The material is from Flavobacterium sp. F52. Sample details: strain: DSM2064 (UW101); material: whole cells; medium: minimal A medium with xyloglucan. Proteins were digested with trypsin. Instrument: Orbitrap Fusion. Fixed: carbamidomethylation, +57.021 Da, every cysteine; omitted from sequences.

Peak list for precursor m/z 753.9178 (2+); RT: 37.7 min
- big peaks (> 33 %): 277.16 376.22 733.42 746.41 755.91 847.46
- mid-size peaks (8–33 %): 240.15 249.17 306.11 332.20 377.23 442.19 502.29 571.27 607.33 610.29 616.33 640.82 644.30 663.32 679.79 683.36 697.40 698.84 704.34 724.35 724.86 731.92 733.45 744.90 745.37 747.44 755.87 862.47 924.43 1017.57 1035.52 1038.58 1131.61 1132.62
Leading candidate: IYVNAVNPFITQK
Chance of being right: 99%
PTMs: none | Calculated mass: 1505.8242 Da | Precursor mass error: -2.1 ppm | Intensity explained: 32% | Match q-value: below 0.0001 | Residues whose order the peaks leave open: I1-Y2, A5-V6, P8-I10, T11-K13
Ion assignments: y6 733.42 | y7 847.46 | y9 1017.57 | b2 277.16 | b3 376.22 | b10 1131.61 | y11-NH3(2+) 607.33 | parent-H2O(2+) 744.90 | b10 13C 1132.62